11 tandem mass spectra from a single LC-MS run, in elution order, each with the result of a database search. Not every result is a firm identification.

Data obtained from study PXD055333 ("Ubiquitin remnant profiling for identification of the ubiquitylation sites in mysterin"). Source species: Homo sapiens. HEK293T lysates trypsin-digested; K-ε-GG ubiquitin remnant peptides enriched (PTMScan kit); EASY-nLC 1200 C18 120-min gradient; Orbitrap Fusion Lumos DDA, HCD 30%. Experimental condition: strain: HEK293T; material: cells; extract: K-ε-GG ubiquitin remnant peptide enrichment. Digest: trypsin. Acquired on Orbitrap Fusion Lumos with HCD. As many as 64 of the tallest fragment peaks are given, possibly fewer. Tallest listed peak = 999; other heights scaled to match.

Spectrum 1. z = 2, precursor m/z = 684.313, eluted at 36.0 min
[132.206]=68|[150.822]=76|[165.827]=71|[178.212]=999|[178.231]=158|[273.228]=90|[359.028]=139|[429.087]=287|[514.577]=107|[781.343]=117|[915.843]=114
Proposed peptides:
1. K(gg)DTQGFGEESR, probability 60%
Fragment ions: 781.343 = y7

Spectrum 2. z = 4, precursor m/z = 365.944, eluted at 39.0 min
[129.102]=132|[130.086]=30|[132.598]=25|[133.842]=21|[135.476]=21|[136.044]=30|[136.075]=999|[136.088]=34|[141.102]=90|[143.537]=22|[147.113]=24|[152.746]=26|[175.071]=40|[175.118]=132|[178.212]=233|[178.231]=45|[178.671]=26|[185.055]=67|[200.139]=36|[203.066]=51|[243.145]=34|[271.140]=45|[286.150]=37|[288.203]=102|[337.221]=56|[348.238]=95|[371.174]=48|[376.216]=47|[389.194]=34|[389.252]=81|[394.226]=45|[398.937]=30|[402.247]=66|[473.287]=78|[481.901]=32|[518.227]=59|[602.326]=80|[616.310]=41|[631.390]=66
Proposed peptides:
1. KMEEVK(gg)EANIR, probability 98%
Mods: a diglycine remnant of ubiquitin on K6
Chemical formula: C60H105N19O21S
Theoretical neutral mass: 1459.7453 Da
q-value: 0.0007
Protein's organism: Homo sapiens
Fragment ions: 175.118 = y1, 288.203 = y2, 371.174 = b3-H2O, 402.247 = y3, 473.287 = y4, 518.227 = b4, 602.326 = y5

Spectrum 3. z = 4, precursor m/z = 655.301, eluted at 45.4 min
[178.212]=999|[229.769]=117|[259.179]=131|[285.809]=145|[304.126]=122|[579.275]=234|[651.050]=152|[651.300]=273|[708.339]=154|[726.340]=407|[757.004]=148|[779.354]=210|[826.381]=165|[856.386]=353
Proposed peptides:
1. AAAHHYGAQC(cam)DKPNK(gg)EFMLC(cam)R, probability 70%
2. AAAHHYGAQC(cam)DK(gg)PNKEFMLC(cam)R, probability 20%
Protein's organism: Homo sapiens
Fragment ions for the leading candidate: 579.275 = y4, 651.300 = b6, 726.340 = y5, 779.354 = b8, 856.386 = y12^2+

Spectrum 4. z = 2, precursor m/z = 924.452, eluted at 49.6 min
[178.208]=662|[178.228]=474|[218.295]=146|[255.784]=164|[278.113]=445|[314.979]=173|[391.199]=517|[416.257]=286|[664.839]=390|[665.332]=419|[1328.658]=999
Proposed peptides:
1. NYLEPGK(gg)EC(cam)VQPATK, probability 90%
Mods: a diglycine remnant of ubiquitin on K7 and carbamidomethylation on C9
Chemical formula: C79H126N22O27S
Theoretical neutral mass: 1846.8883 Da
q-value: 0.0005
Protein's organism: Homo sapiens
Fragment ions: 278.113 = b2, 391.199 = b3, 416.257 = y4, 664.839 = y11^2+, 1328.658 = y11

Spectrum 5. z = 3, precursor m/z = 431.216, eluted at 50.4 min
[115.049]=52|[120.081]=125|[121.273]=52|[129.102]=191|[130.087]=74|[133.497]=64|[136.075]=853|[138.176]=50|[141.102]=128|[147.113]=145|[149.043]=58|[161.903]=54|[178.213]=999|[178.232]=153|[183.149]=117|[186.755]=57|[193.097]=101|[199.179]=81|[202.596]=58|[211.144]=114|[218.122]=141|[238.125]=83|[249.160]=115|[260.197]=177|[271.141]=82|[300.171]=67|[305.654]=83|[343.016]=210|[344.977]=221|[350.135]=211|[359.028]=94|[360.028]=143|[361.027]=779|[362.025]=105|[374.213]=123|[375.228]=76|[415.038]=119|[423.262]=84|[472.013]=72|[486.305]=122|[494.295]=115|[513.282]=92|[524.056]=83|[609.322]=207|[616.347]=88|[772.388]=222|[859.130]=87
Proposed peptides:
1. GK(gg)GYYDAYLK, probability 99%
Mods: a diglycine remnant of ubiquitin on K2
Chemical formula: C60H86N14O18
Theoretical neutral mass: 1290.6245 Da
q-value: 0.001
Protein's organism: Homo sapiens
Fragment ions: 129.102 = y1-H2O, 130.087 = y1-NH3, 136.075 = imm Y, 147.113 = y1, 260.197 = y2, 300.171 = b2, 350.135 = internal-YDA, 423.262 = y3, 494.295 = y4, 609.322 = y5, 772.388 = y6

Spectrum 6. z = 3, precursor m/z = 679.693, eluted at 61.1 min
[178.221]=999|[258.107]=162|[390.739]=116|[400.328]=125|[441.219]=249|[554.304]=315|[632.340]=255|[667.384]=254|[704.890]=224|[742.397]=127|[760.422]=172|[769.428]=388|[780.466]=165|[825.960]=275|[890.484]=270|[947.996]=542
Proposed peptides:
1. AADEIEK(gg)EKELLIHER, probability 65%
2. AADEIEKEK(gg)ELLIHER, probability 35%
Protein's organism: Homo sapiens
Fragment ions for the leading candidate: 258.107 = b3, 390.739 = y6^2+, 441.219 = y3, 554.304 = y4, 667.384 = y5, 704.890 = y10^2+, 742.397 = b12^2+, 760.422 = y11-H2O^2+, 769.428 = y11^2+, 780.466 = y6, 825.960 = y12^2+, 890.484 = y13^2+, 947.996 = y14^2+

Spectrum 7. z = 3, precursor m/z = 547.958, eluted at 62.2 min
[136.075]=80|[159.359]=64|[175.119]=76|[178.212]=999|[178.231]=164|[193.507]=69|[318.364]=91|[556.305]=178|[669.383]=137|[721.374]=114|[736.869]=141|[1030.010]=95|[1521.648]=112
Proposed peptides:
1. VTK(gg)MDANVLMHLR, probability 90%
Mods: a diglycine remnant of ubiquitin on K3
Chemical formula: C69H120N22O20S2
Theoretical neutral mass: 1640.8491 Da
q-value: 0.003
Protein's organism: Homo sapiens
Fragment ions: 175.119 = y1, 556.305 = y4, 669.383 = y5, 721.374 = y11^2+

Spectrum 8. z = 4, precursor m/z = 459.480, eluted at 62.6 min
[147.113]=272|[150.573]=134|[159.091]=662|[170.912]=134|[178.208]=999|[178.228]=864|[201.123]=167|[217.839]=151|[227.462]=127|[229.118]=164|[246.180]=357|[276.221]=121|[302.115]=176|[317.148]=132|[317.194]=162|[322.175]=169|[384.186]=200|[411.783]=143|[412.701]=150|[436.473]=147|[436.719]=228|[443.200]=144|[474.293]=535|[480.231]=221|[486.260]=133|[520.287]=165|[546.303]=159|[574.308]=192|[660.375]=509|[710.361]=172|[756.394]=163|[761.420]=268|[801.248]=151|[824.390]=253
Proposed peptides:
1. K(gg)THIDDYSTWDIVK, probability 90%
Mods: a diglycine remnant of ubiquitin on K1
Chemical formula: C82H123N21O27
Theoretical neutral mass: 1833.8897 Da
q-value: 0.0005
Protein's organism: Homo sapiens
Fragment ions: 147.113 = y1, 159.091 = imm W, 246.180 = y2, 322.175 = y5-NH3^2+, 412.701 = b6^2+, 474.293 = y4, 660.375 = y5, 761.420 = y6, 824.390 = b6

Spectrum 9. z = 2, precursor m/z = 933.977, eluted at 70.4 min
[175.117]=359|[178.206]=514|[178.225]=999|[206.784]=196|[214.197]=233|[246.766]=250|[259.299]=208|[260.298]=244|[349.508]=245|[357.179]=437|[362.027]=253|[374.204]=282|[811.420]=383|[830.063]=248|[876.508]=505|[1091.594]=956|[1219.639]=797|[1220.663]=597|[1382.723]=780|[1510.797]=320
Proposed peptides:
1. DLQQYQSQAK(gg)QLFR, probability 90%
Mods: a diglycine remnant of ubiquitin on K10
Chemical formula: C81H127N25O26
Theoretical neutral mass: 1865.9384 Da
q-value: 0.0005
Protein's organism: Homo sapiens
Fragment ions: 175.117 = y1, 357.179 = b3, 811.420 = y12-NH3^2+, 876.508 = y6, 1091.594 = y8, 1219.639 = y9, 1382.723 = y10, 1510.797 = y11

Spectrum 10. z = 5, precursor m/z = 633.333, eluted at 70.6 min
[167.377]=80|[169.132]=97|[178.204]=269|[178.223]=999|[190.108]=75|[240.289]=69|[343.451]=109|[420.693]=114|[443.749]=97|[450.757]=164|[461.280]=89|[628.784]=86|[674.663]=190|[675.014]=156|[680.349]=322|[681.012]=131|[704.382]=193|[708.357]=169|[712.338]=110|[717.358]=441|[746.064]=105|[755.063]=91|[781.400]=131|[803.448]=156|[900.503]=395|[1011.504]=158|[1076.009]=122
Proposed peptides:
1. LNNK(gg)SVILEGDREHSSGAQIPVDLSELK, probability 60%
Fragment ions: 450.757 = y8^2+, 674.663 = b18^3+, 704.382 = y6, 717.358 = b19^3+, 755.063 = b20^3+, 803.448 = y7, 900.503 = y8, 1011.504 = b18^2+

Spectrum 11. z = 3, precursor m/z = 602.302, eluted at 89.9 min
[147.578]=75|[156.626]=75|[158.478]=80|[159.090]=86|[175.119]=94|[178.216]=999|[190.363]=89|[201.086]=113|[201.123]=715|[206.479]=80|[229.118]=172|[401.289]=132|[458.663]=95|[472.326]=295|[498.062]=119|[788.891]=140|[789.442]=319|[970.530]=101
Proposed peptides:
1. DLAEESEK(gg)WMAIIR, probability 90%
Mods: a diglycine remnant of ubiquitin on K8
Chemical formula: C78H125N21O26S
Theoretical neutral mass: 1803.8825 Da
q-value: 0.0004
Protein's organism: Homo sapiens
Fragment ions: 159.090 = imm W, 175.119 = y1, 201.086 = internal-AE, 201.123 = a2, 229.118 = b2, 401.289 = y3, 472.326 = y4, 788.891 = y12^2+, 789.442 = y6